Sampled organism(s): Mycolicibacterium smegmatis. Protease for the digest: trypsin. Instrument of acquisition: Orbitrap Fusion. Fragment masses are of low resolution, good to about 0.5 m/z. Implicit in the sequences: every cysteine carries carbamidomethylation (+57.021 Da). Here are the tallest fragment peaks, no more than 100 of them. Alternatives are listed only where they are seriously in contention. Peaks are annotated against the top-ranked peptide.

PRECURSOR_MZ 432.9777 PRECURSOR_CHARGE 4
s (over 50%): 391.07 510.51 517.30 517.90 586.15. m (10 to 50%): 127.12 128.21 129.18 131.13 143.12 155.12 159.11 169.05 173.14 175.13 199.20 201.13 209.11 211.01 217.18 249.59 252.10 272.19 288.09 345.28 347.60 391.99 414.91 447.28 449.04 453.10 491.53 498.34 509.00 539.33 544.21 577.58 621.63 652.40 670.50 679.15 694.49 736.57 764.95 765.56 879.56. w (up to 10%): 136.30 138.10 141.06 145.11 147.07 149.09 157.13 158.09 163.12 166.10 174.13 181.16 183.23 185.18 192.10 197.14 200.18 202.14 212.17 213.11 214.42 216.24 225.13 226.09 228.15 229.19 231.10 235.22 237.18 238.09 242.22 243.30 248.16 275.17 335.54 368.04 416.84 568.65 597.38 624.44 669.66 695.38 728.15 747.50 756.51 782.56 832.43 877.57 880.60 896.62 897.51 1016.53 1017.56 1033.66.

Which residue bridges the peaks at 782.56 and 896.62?
The interval measures 114.06 and matches asparagine (N), residue mass 114.04.

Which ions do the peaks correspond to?
y1 +R at 175.13 | y2 +P at 272.19 | y6 at 782.56 | y7 +N at 896.62 | y7++ at 449.04 | y8 +H at 1033.66 | y8++ at 517.30 | y9++ +H at 586.15 | y9+++ at 391.07 | y10++ +A at 621.63 | y10+++ at 414.91 | y11++ +D at 679.15 | y11+++ at 453.10 | y12++ +D at 736.57 | y12+++ at 491.53 | y13++ +G at 764.95 | y13+++ at 510.51 | y14+++ +T at 544.21 | b2 +VT at 201.13 | y1-H2O at 157.13 | y4-NH3 at 539.33 | y5-NH3 at 652.40 | a2 at 173.14 | y7 isotope at 897.51

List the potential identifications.
1. VTGDDAHHNLLQRPR: very high

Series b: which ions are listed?
b2.

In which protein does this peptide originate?
Cytochrome bc1 complex cytochrome b subunit (MSMEG_4263, A0R052), residues 354 to 368.

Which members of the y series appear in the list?
y1, y2, y6, y7, y8, y9, y10, y11, y12, y13 and y14.